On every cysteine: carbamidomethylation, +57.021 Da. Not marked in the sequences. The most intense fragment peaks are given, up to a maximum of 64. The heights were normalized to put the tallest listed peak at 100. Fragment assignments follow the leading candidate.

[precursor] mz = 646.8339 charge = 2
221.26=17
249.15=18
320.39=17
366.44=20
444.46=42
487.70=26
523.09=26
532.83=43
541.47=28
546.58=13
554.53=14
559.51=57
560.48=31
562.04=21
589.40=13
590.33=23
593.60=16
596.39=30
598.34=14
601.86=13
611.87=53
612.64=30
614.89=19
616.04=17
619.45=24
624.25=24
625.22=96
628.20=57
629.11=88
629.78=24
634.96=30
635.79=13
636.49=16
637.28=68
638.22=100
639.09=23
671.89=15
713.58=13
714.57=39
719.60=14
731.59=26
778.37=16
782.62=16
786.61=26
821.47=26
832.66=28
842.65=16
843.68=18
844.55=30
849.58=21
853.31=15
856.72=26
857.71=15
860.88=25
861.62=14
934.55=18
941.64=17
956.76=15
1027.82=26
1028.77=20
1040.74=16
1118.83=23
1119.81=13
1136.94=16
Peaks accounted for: 221.26 (a2); 249.15 (b2); 320.39 (b3); 366.44 (y6++); 444.46 (y3); 487.70 (y8++); 523.09 (y9++); 541.47 (y4-H2O); 559.51 (y4); 619.45 (b6); 638.22 (precursor-H2O++); 731.59 (y6); 849.58 (b8); 1118.83 (b10); 1119.81 (b10 isotope)
Candidate peptides:
#1 TFALEGDDLRR [very high, 99%]
Calculated mass: 1291.6521 Da; Precursor error: +0.9 ppm; Backbone bonds with an ion: 7 of 10; Protein: PsbP C-terminal domain-containing protein (SELMODRAFT_47401, D8S758); Measured neutral mass: 1291.653 Da

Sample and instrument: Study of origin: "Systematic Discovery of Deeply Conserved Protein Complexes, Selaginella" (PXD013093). Species sampled: Selaginella moellendorffii. The proteins had been digested by trypsin. The instrument in this experiment was Orbitrap Fusion Lumos. MS2 resolution: low (0.5 m/z tolerance).